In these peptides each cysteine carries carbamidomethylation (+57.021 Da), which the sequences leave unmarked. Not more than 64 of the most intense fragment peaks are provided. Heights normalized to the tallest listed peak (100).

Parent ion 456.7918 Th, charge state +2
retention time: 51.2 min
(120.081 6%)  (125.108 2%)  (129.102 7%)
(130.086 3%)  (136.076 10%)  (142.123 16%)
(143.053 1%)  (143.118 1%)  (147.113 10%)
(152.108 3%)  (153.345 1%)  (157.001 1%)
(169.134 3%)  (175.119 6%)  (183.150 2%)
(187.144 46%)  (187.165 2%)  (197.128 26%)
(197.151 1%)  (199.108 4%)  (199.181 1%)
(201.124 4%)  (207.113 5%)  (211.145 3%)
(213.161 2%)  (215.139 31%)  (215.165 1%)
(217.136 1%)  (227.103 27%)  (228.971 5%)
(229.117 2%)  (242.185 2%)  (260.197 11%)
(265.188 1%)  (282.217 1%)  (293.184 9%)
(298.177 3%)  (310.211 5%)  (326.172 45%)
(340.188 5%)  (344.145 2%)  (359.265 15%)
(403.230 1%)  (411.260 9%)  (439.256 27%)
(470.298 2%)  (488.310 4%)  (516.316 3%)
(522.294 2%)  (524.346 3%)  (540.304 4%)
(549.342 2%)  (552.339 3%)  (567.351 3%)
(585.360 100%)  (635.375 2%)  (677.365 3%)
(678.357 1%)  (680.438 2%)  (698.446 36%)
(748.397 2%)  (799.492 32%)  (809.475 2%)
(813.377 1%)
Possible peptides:
#1 ITIPEVLK 65%
#2 ITIPEVIK 35%
Observed mass: 911.569 Da
Explained peaks for the first candidate: y1-H2O = 129.102 | y1-NH3 = 130.086 | y1 = 147.113 | int IP-CO = 183.150 | a2 = 187.144 | b2-H2O = 197.128 | int PE-CO = 199.108 | int EV-CO = 201.124 | int IP = 211.145 | int VL = 213.161 | b2 = 215.139 | int PE = 227.103 | int EV = 229.117 | y2-H2O = 242.185 | y2 = 260.197 | y5 2+ = 293.184 | b3-H2O = 310.211 | int PEV = 326.172 | int IPE = 340.188 | y3 = 359.265 | int IPEV = 439.256 | y4-H2O = 470.298 | y4 = 488.310 | y5-H2O = 567.351 | y5 = 585.360 | b6-H2O = 635.375 | y6-H2O = 680.438 | y6 = 698.446 | y7 = 799.492

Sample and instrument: Recorded for this sample: organism: Metallosphaera javensis; material: whole cells; treatment: none (host monoculture). For digestion, trypsin was used. Precursors were fragmented using HCD; instrument: Orbitrap Exploris 480.